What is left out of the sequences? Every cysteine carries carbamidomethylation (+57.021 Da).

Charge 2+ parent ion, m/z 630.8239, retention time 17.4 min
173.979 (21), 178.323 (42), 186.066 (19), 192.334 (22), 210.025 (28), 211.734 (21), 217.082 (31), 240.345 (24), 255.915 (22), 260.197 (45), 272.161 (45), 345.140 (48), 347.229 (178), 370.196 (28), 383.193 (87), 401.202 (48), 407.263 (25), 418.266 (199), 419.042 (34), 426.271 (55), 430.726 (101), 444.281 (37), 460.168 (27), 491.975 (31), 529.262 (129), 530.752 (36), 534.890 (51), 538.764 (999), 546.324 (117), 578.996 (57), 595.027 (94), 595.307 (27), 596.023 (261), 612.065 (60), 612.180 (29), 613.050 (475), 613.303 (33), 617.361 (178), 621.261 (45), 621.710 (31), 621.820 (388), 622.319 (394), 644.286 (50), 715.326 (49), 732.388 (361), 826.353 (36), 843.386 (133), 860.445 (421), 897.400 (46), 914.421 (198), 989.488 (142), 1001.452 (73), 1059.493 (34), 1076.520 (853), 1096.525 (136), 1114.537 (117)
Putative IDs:
#1 AISEQDAQASIK: almost certain
Modifications: none
Molecular formula: C52H89N15O21
Precursor mass error: -2.0 ppm
Peptide ends: one end was not made by the enzyme
Peak assignments:
538.764	y10++
1076.520	y10
860.445	y8
622.319	parent-H2O++ M+1
621.820	parent-H2O++
732.388	y7
418.266	y4
914.421	b9
347.229	y3
617.361	y6
989.488	y9
1096.525	b11-H2O
843.386	b8
529.262	b5
1114.537	b11
546.324	y5
430.726	y8++
383.193	b4-H2O
1001.452	b10
644.286	b6
715.326	b7
401.202	b4
345.140	int(SEQ)
897.400	b9-NH3
260.197	y2
272.161	b3
826.353	b8-NH3
1059.493	y10-NH3
217.082	int(SE)
460.168	int(SEQD)
595.307	y11++

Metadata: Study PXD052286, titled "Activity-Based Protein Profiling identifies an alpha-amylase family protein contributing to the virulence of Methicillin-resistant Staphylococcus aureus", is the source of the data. organism=Staphylococcus aureus. Recorded for this sample: strain: USA300 JE2; material: cells; medium: tryptic soy agar with 100 mM MgCl2; time: 24 h growth; extract: streptavidin enrichment of probe-labelled proteins. Cleaved with trypsin. Instrument: LTQ Orbitrap, CID.